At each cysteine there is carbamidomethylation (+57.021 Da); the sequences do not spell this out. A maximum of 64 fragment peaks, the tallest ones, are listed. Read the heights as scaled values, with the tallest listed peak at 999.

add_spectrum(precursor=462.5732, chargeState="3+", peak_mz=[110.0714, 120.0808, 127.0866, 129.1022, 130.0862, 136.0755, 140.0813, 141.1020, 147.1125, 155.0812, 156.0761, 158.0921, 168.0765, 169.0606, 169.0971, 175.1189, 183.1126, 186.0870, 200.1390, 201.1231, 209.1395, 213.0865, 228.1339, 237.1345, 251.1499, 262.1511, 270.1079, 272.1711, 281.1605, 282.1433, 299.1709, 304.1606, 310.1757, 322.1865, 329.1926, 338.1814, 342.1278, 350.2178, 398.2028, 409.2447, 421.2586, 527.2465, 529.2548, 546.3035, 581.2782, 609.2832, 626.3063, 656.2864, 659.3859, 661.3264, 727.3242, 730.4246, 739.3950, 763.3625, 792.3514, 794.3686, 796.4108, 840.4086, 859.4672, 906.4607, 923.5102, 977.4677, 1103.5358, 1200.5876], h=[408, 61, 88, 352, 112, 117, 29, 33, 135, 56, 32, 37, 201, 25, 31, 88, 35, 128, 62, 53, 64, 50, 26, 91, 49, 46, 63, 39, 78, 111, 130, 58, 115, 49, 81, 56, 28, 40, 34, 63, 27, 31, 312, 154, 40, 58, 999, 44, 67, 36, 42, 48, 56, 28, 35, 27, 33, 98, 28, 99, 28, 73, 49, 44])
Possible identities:
- KGPDEEALHVYK (confidence 99%)
Modified residues: none
Formula: C62H96N16O20
Calculated monoisotopic mass: 1384.6987 Da
Error: -0.7 ppm
Intensity explained: 39%
Bonds covered: 10 of 11
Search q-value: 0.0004
Matched peaks: immonium H (110.07); y1-H2O (129.10); y4 (546.30); y1 (147.11); immonium Y (136.08); y2 (310.18); y1-NH3 (130.09); b8 (840.41); b9 (977.47); y5 (659.39); GPD internal (270.11); y3 (409.24); y9 (1103.54); ALH internal (322.19); y6 (730.42); y10 (1200.59); b6 (656.29); b7 (727.32); LHV internal (350.22); b4 (398.20); b5 (527.25); b2-NH3 (169.10); PDE internal (342.13); y7 (859.47); ALHV internal (421.26)

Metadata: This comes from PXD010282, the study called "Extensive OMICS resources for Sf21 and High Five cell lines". Species listed for the study: Spodoptera frugiperda and Trichoplusia ni. Recorded for this sample: strain: Sf21; material: cells; extract: tryptic peptides, high pH reversed-phase prefractionated; method: MaxQuant Andromeda peak list, HCD FTMS. Proteins were cut into peptides with trypsin. The software merged each recognised isotope cluster into one peak at charge 1.